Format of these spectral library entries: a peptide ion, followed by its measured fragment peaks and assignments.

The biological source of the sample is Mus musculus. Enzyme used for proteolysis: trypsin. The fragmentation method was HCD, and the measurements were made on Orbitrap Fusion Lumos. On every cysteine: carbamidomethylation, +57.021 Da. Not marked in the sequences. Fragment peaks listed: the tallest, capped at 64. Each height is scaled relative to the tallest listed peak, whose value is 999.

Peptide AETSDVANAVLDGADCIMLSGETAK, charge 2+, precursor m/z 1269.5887
201.090	159	b2
257.127	92	int(ANA)
285.158	82	int(VAN)
302.140	205	b3
304.119	217	int(TSD)
319.203	152	y3
356.196	126	int(VANA)
373.179	83	int(SDVA)
403.186	79	int(TSDV)
415.160	83	?
468.184	121	?
474.228	84	?
486.195	254	b5-H2O
487.211	94	?
504.205	262	b5
505.266	320	y5
530.223	72	?
541.242	125	?
557.253	118	?
558.256	162	?
567.254	75	?
575.266	148	y6-NH3
585.264	196	b6-H2O
592.303	628	y6
603.272	200	b6
656.300	128	b7-H2O
657.314	80	?
659.308	89	?
674.311	115	b7
705.387	401	y7
743.332	81	?
745.321	75	?
763.298	76	?
770.357	72	?
771.336	130	b8-NH3
788.356	108	b8
824.362	77	?
836.432	468	y8
841.384	87	b9-H2O
842.374	175	b9-NH3
859.390	350	b9
876.370	80	?
941.444	84	b10-NH3
949.512	103	y9
958.466	77	b10
1109.547	254	y10
1224.572	212	y11
1295.612	79	y12
1296.609	92	b14-H2O
1352.632	539	y13
1353.635	564	y13 isotope
1467.662	437	y14
1468.659	521	y14 isotope
1563.724	92	y15-NH3
1580.739	614	y15
1581.744	999	y15 isotope
1679.796	257	y16
1680.813	488	y16 isotope
1750.837	144	y17
1751.847	294	y17 isotope
1864.843	109	?
1865.893	296	?
1935.882	118	?
1936.925	345	?
ID confidence: 0.99

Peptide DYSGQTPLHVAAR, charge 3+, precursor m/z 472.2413
120.081	53	?
126.055	59	?
129.102	102	?
130.086	48	?
136.076	221	immonium Y
145.061	38	?
147.113	95	?
169.134	262	?
175.119	98	y1
183.150	71	?
186.088	48	?
187.144	33	?
191.082	34	?
195.113	47	?
197.129	210	?
201.125	32	?
206.082	41	?
211.145	35	?
212.104	42	?
213.089	57	?
229.123	35	?
230.114	48	?
233.093	40	?
240.134	31	?
242.151	54	int(VAA)
243.153	71	?
244.167	68	?
251.103	598	a2
258.146	124	?
260.198	81	?
262.141	132	?
273.123	54	int(SGQ)
276.156	156	?
277.171	127	?
279.100	48	b2
312.180	31	?
317.195	84	y3
325.705	186	?
326.175	199	?
344.188	54	?
356.162	30	?
374.232	255	?
375.224	106	?
382.233	123	y7++
416.264	112	y4
422.758	238	?
432.759	44	y8++
454.258	72	?
455.236	39	?
456.292	39	?
488.271	31	y9-NH3++
530.313	77	?
553.333	273	?
568.815	55	y11++
650.403	325	?
666.399	73	?
716.405	30	?
729.392	35	?
730.424	33	?
747.455	999	?
758.368	53	?
763.461	501	y7
786.394	29	?
864.508	106	y8
ID confidence: 0.99